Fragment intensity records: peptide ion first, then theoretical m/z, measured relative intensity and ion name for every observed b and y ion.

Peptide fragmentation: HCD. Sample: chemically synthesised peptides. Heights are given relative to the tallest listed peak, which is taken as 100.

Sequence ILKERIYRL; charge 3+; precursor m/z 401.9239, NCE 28
Peak: 545.840, Intensity: 100.0 (y8^2)
Peak: 489.298, Intensity: 95.2 (y7^2)
Peak: 425.251, Intensity: 5.1 (y6^2)
Peak: 360.729, Intensity: 2.6 (y5^2)
Peak: 227.175, Intensity: 1.9 (b2)
Peak: 564.350, Intensity: 0.7 (y4)
Peak: 451.266, Intensity: 0.7 (y3)
Peak: 536.835, Intensity: 0.4 (b8^2)
Peak: 132.102, Intensity: 0.3 (y1)
Peak: 320.711, Intensity: 0.3 (b5^2)
Peak: 288.203, Intensity: 0.2 (y2)

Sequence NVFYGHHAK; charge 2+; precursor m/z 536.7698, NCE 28
Peak: 859.421, Intensity: 100.0 (y7)
Peak: 214.119, Intensity: 51.2 (b2)
Peak: 712.353, Intensity: 47.9 (y6)
Peak: 430.214, Intensity: 34.4 (y7^2)
Peak: 147.113, Intensity: 27.7 (y1)
Peak: 549.289, Intensity: 23.7 (y5)
Peak: 361.187, Intensity: 18.7 (b3)
Peak: 355.209, Intensity: 12.5 (y3)

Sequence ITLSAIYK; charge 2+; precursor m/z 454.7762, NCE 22
Peak: 694.413, Intensity: 100.0 (y6)
Peak: 795.461, Intensity: 61.9 (y7)
Peak: 215.139, Intensity: 46.6 (b2)
Peak: 581.329, Intensity: 21.5 (y5)
Peak: 310.176, Intensity: 4.4 (y2)
Peak: 398.234, Intensity: 3.6 (y7^2)
Peak: 494.297, Intensity: 3.3 (y4)
Peak: 147.113, Intensity: 2.4 (y1)
Peak: 347.710, Intensity: 2.3 (y6^2)
Peak: 423.260, Intensity: 1.4 (y3)
Peak: 415.255, Intensity: 1.3 (b4)
Peak: 486.292, Intensity: 0.6 (b5)

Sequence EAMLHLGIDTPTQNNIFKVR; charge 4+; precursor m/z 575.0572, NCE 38
Peak: 549.351, Intensity: 100.0 (y4)
Peak: 890.521, Intensity: 58.3 (y7)
Peak: 175.119, Intensity: 53.6 (y1)
Peak: 608.844, Intensity: 48.7 (y10^2)
Peak: 402.282, Intensity: 40.0 (y3)
Peak: 560.317, Intensity: 33.3 (y9^2)
Peak: 274.187, Intensity: 31.6 (y2)
Peak: 776.478, Intensity: 28.9 (y6)
Peak: 1018.579, Intensity: 28.2 (y8)
Peak: 662.435, Intensity: 27.3 (y5)
Peak: 1119.627, Intensity: 22.0 (y9)
Peak: 509.793, Intensity: 13.1 (y8^2)
Peak: 406.231, Intensity: 11.6 (y10^3)
Peak: 1216.680, Intensity: 8.8 (y10)
Peak: 201.087, Intensity: 8.0 (b2)
Peak: 752.376, Intensity: 6.8 (b7)
Peak: 659.367, Intensity: 6.3 (y11^2)
Peak: 582.270, Intensity: 6.1 (b5)
Peak: 695.354, Intensity: 5.6 (b6)
Peak: 445.764, Intensity: 5.3 (y7^2)
Peak: 980.487, Intensity: 4.8 (b9)
Peak: 865.460, Intensity: 3.9 (b8)
Peak: 275.179, Intensity: 2.4 (y4^2)
Peak: 332.127, Intensity: 2.1 (b3)
Peak: 388.742, Intensity: 1.9 (y6^2)
Peak: 331.721, Intensity: 1.5 (y5^2)

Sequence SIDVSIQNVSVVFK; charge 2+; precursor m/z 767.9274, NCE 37
Peak: 316.150, Intensity: 100.0 (b3)
Peak: 201.123, Intensity: 78.4 (b2)
Peak: 147.113, Intensity: 34.1 (y1)
Peak: 393.250, Intensity: 33.4 (y3)
Peak: 294.181, Intensity: 31.3 (y2)
Peak: 1120.636, Intensity: 26.2 (y10)
Peak: 579.350, Intensity: 25.1 (y5)
Peak: 792.461, Intensity: 18.7 (y7)
Peak: 920.520, Intensity: 17.9 (y8)
Peak: 415.219, Intensity: 17.9 (b4)

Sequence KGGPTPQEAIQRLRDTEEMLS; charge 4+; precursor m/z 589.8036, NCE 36
Peak: 669.680, Intensity: 100.0 (b18^3)
Peak: 713.360, Intensity: 81.9 (b19^3)
Peak: 106.050, Intensity: 73.9 (y1)
Peak: 751.055, Intensity: 19.8 (b20^3)
Peak: 219.134, Intensity: 15.3 (y2)
Peak: 549.969, Intensity: 7.7 (b15^3)
Peak: 1004.016, Intensity: 6.7 (b18^2)
Peak: 1069.537, Intensity: 6.3 (b19^2)
Peak: 441.246, Intensity: 5.9 (b5)
Peak: 626.666, Intensity: 5.9 (b17^3)
Peak: 795.400, Intensity: 4.6 (b8)
Peak: 781.404, Intensity: 4.6 (y13^2)
Peak: 824.450, Intensity: 4.6 (b15^2)
Peak: 186.124, Intensity: 3.9 (b2)
Peak: 866.437, Intensity: 3.7 (b9)
Peak: 433.722, Intensity: 3.3 (b9^2)
Peak: 724.364, Intensity: 3.0 (y19^3)
Peak: 583.652, Intensity: 2.6 (b16^3)
Peak: 845.925, Intensity: 2.2 (y14^2)
Peak: 666.357, Intensity: 1.9 (b7)
Peak: 398.203, Intensity: 1.6 (b8^2)
Peak: 564.286, Intensity: 1.3 (y14^3)
Peak: 547.263, Intensity: 1.1 (y9^2)
Peak: 340.198, Intensity: 1.1 (b4)

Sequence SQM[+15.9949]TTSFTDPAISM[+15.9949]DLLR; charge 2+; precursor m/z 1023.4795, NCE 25
Peak: 1031.555, Intensity: 100.0 (y9)
Peak: 750.381, Intensity: 58.0 (y6)
Peak: 1247.630, Intensity: 50.0 (y11)
Peak: 1146.582, Intensity: 36.6 (y10)
Peak: 1481.730, Intensity: 33.2 (y13)
Peak: 1394.698, Intensity: 27.8 (y12)
Peak: 363.133, Intensity: 18.2 (b3)
Peak: 1015.404, Intensity: 15.3 (b9)
Peak: 1582.778, Intensity: 14.7 (y14)
Peak: 915.934, Intensity: 13.5 (y16^2)
Peak: 216.098, Intensity: 12.8 (b2)
Peak: 464.181, Intensity: 12.5 (b4)
Peak: 863.466, Intensity: 11.2 (y7)
Peak: 565.229, Intensity: 10.6 (b5)
Peak: 1683.826, Intensity: 10.1 (y15)
Peak: 175.119, Intensity: 10.1 (y1)
Peak: 1296.578, Intensity: 10.0 (b12)
Peak: 900.377, Intensity: 7.6 (b8)
Peak: 799.329, Intensity: 7.3 (b7)
Peak: 652.261, Intensity: 6.2 (b6)
Peak: 663.349, Intensity: 5.8 (y5)
Peak: 401.287, Intensity: 5.5 (y3)
Peak: 288.203, Intensity: 4.9 (y2)
Peak: 516.314, Intensity: 4.9 (y4)
Peak: 1183.494, Intensity: 3.5 (b11)
Peak: 934.503, Intensity: 2.8 (y8)
Peak: 1830.861, Intensity: 1.6 (y16)
Peak: 1383.610, Intensity: 1.4 (b13)
Peak: 1871.840, Intensity: 0.7 (b17)
Peak: 979.964, Intensity: 0.7 (y17^2)
Peak: 1530.645, Intensity: 0.7 (b14)
Peak: 842.417, Intensity: 0.5 (y15^2)